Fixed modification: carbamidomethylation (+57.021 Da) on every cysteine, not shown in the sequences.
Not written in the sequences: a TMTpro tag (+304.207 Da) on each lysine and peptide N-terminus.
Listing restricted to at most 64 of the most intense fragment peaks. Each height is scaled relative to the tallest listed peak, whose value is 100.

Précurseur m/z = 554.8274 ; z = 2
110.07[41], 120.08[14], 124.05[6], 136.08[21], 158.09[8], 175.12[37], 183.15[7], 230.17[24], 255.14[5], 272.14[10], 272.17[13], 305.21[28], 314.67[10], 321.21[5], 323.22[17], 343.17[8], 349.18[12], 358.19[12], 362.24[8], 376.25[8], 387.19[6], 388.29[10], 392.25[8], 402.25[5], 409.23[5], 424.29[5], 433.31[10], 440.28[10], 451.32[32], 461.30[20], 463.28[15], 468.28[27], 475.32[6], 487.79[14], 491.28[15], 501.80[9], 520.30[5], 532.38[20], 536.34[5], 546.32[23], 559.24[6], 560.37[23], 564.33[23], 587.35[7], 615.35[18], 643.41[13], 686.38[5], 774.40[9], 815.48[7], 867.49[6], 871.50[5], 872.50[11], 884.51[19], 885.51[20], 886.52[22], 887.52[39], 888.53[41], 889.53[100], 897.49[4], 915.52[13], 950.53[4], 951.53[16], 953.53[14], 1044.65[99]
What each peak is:
175.12: y1
305.21: intact tag
560.37: b3
546.32: precursor-NH3 2+
532.38: a3
461.30: b2
643.41: b4-CH4SO
433.31: a2
272.14: y2-NH3
362.24: b1
158.09: y1-NH3
402.25: y3
Hits:
1. GVVM(ox)LNR 95%
Molecular formula: C41[13C]7H86N12[15N]2O13S
Calculated monoisotopic mass: 1107.6395 Da
Error: +0.7 ppm
Explained intensity: 19%
Bond coverage: 5 of 6
Neutral mass: 1107.640 Da

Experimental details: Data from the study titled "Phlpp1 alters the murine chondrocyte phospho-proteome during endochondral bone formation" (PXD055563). This sample is of Mus musculus origin. Conditions of this sample: material: chondrocytes; extract: total protein (unenriched); fraction: 06. Digestion of the proteins employed trypsin. The peptides were measured on Orbitrap Fusion Lumos.